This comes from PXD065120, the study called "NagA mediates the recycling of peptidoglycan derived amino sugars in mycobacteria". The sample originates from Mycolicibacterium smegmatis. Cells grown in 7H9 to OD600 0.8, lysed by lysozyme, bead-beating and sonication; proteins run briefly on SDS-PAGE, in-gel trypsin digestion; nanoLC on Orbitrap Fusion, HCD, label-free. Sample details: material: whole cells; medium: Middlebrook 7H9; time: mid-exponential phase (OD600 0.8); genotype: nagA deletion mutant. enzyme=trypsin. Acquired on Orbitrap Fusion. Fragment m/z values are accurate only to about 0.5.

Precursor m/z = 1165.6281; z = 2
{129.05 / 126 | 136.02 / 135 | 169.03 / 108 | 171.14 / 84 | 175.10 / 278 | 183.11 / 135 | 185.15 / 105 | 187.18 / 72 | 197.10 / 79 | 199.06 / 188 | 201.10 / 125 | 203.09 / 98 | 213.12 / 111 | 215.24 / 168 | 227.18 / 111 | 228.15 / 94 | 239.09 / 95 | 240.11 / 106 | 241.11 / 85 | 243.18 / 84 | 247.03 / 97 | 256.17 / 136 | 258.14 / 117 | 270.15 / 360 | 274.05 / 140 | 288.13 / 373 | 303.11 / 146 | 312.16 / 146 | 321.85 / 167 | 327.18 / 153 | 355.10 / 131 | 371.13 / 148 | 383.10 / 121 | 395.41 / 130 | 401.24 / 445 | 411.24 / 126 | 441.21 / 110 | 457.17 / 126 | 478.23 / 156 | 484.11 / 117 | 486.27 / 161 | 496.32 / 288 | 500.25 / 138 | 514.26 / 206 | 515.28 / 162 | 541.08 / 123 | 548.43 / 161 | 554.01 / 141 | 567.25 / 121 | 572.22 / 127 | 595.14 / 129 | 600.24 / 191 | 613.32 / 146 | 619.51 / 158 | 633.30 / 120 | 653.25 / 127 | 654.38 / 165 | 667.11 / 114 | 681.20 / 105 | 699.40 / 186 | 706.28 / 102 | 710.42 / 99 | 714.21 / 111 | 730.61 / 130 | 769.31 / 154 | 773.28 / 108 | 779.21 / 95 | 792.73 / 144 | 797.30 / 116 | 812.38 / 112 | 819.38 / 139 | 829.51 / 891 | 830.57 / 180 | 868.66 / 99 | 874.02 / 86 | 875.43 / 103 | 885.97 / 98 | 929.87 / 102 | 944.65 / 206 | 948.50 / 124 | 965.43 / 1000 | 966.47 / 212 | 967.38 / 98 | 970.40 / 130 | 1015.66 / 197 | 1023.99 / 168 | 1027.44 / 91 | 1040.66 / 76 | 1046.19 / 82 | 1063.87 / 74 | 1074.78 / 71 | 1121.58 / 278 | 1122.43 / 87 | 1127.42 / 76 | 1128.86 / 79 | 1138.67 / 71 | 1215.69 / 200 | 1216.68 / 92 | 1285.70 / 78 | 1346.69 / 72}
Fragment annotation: 175.10 y(1); 548.43 y(4); 619.51 y(5); 829.51 y(7); 944.65 y(8); 1015.66 y(9); 1128.86 y(10); 1215.69 y(11); 965.43 y(17)++; 514.26 b(5); 613.32 b(6); 171.14 b(2)-H2O; 496.32 b(5)-H2O; 486.27 a(5); 270.15 b(3)-H2O or y(2)-H2O; 288.13 b(3) or y(2); 401.24 y(3) or b(4); 830.57 y(7) M+1; 1216.68 y(11) M+1
Assignment: TSVLIVEDEESLADPLAFLLR [98%]
Modifications: none
Formula: C105H172N24O35
Monoisotopic mass: 2329.2417 Da
Matched intensity: 36%
Protein's organism: Mycolicibacterium smegmatis
Observed mass: 2329.242 Da